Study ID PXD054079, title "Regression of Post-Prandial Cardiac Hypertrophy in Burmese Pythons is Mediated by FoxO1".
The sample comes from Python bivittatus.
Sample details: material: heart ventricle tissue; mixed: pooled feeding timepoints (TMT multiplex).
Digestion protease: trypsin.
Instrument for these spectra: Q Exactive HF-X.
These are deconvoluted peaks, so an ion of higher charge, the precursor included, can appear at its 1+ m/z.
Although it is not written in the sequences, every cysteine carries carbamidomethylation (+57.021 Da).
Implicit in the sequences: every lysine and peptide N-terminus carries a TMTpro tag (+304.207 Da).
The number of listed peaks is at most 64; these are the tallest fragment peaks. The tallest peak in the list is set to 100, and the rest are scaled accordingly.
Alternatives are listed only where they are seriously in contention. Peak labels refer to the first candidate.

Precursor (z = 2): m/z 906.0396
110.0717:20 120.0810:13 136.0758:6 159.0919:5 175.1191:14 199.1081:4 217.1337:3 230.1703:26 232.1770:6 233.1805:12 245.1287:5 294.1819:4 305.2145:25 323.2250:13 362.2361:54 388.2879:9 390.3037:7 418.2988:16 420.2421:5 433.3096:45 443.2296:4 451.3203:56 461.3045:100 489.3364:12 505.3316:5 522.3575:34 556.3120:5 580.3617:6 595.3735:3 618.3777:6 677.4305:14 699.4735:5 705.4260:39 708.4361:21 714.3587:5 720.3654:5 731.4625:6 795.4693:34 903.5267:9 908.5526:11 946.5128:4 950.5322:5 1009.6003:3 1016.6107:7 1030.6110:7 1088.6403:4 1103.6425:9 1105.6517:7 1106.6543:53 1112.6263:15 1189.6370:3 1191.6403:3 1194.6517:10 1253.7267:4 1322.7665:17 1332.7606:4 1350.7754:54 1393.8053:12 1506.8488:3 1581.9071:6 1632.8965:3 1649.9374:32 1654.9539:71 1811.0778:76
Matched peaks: 461.3045 [b2], 1811.0778 [parent], 451.3203 [y1], 1350.7754 [y9], 362.2361 [b1], 1106.6543 [y7], 433.3096 [a2], 705.4260 [b4], 522.3575 [y2], 795.4693 [y4], 305.2145 [intact tag], 708.4361 [y3], 677.4305 [a4], 120.0810 [imm. F], 908.5526 [y5], 1103.6425 [b8], 903.5267 [b6], 1016.6107 [b7], 245.1287 [PF internal], 505.3316 [y2-NH3], 159.0919 [imm. W], 556.3120 [PFPTL internal], 1253.7267 [y8], 199.1081 [PT internal], 443.2296 [PFPT internal], 1088.6403 [y7-H2O], 1332.7606 [y9-H2O], 1009.6003 [y6], 217.1337 [PF-CO internal]
Possible peptides:
1) GVPFPTLSWAK [99%]
Elemental formula: C75[13C]14H137N15[15N]4O20 | Calculated mass: 1810.0638 Da | Error: +0.4 ppm | Bonds covered: 10 of 10 | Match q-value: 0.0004 | Protein: Titin (TTN, A0A9F5I8Y1) | Residues: 15437-15447 | Precursor neutral mass: 1810.065 Da | Residues whose order the peaks leave open: none